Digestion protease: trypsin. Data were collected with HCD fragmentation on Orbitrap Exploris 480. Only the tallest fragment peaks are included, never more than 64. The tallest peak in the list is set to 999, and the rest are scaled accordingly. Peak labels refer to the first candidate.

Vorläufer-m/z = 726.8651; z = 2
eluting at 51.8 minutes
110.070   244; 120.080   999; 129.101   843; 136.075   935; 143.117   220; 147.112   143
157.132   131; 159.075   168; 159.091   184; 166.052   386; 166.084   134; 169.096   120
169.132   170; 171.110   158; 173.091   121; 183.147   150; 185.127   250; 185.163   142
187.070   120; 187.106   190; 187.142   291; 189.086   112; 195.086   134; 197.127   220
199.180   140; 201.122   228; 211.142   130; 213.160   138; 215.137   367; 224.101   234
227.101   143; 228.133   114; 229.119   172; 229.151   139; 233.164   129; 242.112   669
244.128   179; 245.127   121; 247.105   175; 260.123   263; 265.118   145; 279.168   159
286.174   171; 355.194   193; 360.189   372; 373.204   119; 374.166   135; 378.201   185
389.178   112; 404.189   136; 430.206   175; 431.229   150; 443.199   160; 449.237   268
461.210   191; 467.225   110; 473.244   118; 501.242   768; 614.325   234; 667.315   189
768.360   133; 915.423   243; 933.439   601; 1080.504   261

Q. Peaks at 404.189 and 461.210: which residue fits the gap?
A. Gap 57.021: glycine (G), residue mass 57.021.

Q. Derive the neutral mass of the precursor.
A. Evaluating 2 × (m/z − 1.00728) gives 1451.716 Da.

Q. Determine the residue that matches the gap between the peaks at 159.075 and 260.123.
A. The interval measures 101.048 and matches threonine (T), residue mass 101.048.

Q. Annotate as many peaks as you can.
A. y1 at 166.084 | y3 at 404.189 | y4 at 461.210 | y8 at 933.439 | y8++ at 467.225 | y9 at 1080.504 | b2 at 159.075 | b3 at 260.123 | b4 at 373.204 | y4-H2O at 443.199 | y8-H2O at 915.423 | b3-H2O at 242.112 | b4-H2O at 355.194 | internal FPE at 374.166 | internal STIF at 449.237 | internal PEFVGH at 667.315 | imm(H) at 110.070 | imm(F) at 120.080

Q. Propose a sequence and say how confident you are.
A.
  ASTIFPEFVGHTF 99%

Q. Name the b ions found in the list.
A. b2, b3 and b4.

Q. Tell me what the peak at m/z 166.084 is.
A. At m/z 166.084: y1, corresponding to the last residue (F), charge 1+.

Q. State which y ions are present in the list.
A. y1, y3, y4, y8 and y9.